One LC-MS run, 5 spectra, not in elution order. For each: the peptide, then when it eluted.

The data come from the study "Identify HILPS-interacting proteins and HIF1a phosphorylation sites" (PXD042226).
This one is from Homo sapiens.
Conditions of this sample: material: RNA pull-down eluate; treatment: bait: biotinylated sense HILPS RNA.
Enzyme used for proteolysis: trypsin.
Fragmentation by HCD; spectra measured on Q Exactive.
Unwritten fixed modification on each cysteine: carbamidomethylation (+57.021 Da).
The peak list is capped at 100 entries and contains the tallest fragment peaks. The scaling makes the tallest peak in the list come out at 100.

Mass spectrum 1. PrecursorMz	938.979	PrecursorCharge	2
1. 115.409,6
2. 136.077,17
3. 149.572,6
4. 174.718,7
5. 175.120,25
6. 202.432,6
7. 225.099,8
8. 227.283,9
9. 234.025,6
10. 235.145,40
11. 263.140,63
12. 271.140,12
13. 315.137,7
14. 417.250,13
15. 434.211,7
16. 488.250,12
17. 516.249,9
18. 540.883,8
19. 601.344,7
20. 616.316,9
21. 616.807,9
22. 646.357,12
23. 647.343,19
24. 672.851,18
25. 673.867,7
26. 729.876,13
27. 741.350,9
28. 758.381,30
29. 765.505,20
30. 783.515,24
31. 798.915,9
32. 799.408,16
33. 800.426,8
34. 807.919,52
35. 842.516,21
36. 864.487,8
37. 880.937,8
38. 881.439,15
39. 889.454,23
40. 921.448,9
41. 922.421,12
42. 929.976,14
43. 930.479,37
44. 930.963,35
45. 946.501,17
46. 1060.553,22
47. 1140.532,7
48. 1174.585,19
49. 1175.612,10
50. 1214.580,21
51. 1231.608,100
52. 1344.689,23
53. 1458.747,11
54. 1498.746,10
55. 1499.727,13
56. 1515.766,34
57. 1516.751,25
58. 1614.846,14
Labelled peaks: y1 +R at 175.120, y3 +LE at 417.250, y5 +TE at 647.343, y8 +GNK at 946.501, y9 +N at 1060.553, y10 +N at 1174.585, y11 +G at 1231.608, y11^2 at 616.316, y12 +L at 1344.689, y12^2 at 672.851, y13 +N at 1458.747, y13^2 at 729.876, y14 +G at 1515.766, y14^2 at 758.381, y15 +V at 1614.846, y15^2 at 807.919, y16^2 +Y at 889.454, b2 +VY at 263.140, b6 at 646.357, y11-NH3 at 1214.580, y14-NH3 at 1498.746, y15-H2O^2 at 798.915, y16-NH3^2 at 880.937, b5-NH3 at 516.249, b8-H2O at 799.408, a2 at 235.145, precursor-H2O^2 at 929.976, precursor-NH3^2 at 930.479, internal VGN at 271.140, Imm-Y at 136.077, y16-NH3^2 iso1 at 881.439
Best candidate: VYVGNLGNNGNKTELER
Assignment confidence: 0.99
RT: 65.4 min

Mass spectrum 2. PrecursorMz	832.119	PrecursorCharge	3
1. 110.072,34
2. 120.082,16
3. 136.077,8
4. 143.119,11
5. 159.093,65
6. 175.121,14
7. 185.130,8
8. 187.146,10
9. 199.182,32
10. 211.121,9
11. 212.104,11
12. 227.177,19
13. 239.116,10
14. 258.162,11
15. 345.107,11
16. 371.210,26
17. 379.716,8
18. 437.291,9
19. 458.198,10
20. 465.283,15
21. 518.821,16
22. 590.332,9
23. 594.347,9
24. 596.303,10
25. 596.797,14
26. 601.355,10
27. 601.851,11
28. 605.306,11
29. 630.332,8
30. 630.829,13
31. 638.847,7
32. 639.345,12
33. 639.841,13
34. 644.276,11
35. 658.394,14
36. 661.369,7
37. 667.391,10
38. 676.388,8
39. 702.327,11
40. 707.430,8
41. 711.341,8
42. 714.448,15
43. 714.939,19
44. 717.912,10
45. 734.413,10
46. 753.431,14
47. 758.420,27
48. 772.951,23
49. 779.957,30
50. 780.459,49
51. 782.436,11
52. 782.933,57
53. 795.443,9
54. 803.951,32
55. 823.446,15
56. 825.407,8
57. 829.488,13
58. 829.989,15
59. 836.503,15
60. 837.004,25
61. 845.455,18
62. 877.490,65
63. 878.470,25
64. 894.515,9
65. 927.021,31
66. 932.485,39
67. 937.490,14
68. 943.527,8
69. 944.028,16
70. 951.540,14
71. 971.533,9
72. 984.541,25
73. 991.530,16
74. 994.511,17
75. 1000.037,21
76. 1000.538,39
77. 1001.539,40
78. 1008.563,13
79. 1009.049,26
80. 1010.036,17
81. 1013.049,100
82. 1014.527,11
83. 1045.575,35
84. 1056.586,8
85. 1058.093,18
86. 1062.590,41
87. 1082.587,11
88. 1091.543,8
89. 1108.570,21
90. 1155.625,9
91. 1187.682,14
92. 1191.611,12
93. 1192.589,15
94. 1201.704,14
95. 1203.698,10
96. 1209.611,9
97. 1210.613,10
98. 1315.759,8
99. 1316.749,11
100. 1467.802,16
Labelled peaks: y1 +R at 175.121, y9^2 at 518.821, y12^2 +PAE at 667.391, y13^2 +T at 717.912, y14^2 +A at 753.431, y15^2 +T at 803.951, y16^2 +F at 877.490, y17^2 +V at 927.021, y18^2 +D at 984.541, y19^2 +G at 1013.049, y20^2 +V at 1062.590, y21^2 +W at 1155.625, b2 +LA at 185.130, b3 +W at 371.210, y12-H2O at 1315.759, y12-NH3 at 1316.749, y15-NH3^2 at 795.443, Imm-F at 120.082, Imm-W at 159.093
Best candidate: LAWVGDVFTATPAEPRPLTSPLR
Assignment confidence: 0.90
RT: 97.7 min

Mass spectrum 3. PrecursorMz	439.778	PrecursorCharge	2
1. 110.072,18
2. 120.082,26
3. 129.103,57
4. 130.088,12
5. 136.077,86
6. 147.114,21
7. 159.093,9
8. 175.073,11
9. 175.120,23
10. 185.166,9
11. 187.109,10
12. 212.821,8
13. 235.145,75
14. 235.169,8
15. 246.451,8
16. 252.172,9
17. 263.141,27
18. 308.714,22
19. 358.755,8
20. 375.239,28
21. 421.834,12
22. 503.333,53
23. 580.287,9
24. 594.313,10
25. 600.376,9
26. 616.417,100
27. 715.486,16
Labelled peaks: y1 +R at 175.120, y3 +VT at 375.239, y4 +K at 503.333, y4^2 at 252.172, y5 +L at 616.417, y5^2 at 308.714, y6 +V at 715.486, b2 +YV at 263.141, a2 at 235.145, Imm-Y at 136.077
Best candidate: YVLKVTR
Assignment confidence: 0.95
RT: 55.6 min

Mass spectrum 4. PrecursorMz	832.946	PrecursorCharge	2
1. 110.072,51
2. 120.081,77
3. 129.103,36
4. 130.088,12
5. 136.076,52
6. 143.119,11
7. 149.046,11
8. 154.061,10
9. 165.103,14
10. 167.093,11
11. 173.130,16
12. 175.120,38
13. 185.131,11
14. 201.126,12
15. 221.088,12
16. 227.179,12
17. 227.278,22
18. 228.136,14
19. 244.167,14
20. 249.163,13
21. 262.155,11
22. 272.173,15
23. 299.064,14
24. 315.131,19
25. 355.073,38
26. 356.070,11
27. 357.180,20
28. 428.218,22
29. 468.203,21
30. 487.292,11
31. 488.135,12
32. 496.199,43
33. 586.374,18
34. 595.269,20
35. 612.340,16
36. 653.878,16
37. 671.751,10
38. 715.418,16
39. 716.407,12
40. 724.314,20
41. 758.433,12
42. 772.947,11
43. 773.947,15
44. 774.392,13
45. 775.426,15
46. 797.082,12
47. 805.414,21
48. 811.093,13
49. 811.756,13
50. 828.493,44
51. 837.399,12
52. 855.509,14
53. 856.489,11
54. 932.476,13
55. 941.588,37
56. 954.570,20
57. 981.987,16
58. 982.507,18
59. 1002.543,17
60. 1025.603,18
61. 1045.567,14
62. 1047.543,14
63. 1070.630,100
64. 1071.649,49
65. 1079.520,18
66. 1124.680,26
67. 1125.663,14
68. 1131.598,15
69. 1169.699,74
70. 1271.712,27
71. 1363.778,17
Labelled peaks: y1 +R at 175.120, y5 at 586.374, y6 +E at 715.418, y7 +L at 828.493, y8 +L at 941.588, y9 +E at 1070.630, y10 +V at 1169.699, y11^2 +H at 653.878, y12 +G at 1363.778, y13^2 +W at 775.426, b4 at 496.199, b5 +V at 595.269, b6 +E at 724.314, b7 +L at 837.399, b9 +LE at 1079.520, b8-H2O at 932.476, a4 at 468.203, Imm-H at 110.072
Best candidate: DWGHVELLEVLQAR
Assignment confidence: 0.99
Likely co-fragmented peptide: INEAIVAVQAIIADPK, 2+, precursor 832.99. Ions: b2 at 228.136, y2 at 244.167, b3 at 357.180, b4 at 428.218, y9 at 954.570, y10 at 1025.603, y11 at 1124.680
RT: 100.9 min

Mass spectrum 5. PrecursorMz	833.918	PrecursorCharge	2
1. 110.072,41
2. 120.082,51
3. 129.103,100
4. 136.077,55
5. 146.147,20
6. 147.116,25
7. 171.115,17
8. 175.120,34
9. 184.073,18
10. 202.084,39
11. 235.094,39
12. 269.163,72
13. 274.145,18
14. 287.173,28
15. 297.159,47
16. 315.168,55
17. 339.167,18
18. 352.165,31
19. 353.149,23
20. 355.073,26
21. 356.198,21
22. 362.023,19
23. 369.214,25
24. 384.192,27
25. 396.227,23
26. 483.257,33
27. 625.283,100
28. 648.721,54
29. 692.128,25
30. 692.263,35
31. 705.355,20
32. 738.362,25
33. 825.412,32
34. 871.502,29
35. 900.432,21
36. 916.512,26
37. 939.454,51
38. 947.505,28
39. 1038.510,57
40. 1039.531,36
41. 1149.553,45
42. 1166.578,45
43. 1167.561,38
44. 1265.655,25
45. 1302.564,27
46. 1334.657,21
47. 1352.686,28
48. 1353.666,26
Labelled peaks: y2 +SE at 235.094, y5 +KFD at 625.283, y6 +I at 738.362, y7 +S at 825.412, y8 +N at 939.454, y9 +V at 1038.510, y10 +Q at 1166.578, y11 +V at 1265.655, y12 +S at 1352.686, b3 +GGS at 202.084, b4 +I at 315.168, y10-NH3 at 1149.553, y12-H2O at 1334.657, b3-H2O at 184.073, b4-H2O at 297.159, b5-H2O at 384.192, b6-H2O at 483.257, a4 at 287.173, Imm-F at 120.082
Best candidate: GGSISVQVNSIKFDSE
Assignment confidence: 0.99
RT: 82.7 min